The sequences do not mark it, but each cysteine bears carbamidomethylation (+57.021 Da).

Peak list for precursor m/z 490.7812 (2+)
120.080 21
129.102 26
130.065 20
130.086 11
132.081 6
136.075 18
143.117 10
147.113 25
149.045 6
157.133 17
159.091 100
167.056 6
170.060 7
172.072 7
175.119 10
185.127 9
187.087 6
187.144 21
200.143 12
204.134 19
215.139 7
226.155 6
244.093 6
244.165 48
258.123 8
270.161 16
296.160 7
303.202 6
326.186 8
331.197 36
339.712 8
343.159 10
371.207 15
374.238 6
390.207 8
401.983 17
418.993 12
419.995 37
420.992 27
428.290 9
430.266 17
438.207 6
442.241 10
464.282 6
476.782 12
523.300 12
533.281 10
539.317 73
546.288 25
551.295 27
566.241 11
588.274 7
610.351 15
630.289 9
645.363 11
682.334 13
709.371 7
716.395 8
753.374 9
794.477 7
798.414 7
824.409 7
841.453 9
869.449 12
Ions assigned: -
Peptide call: unidentified

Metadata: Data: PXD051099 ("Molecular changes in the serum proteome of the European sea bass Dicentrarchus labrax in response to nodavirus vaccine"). The sample derives from Dicentrarchus labrax. The sample: material: blood serum. Protease used: trypsin. Recorded on Orbitrap Exploris 480.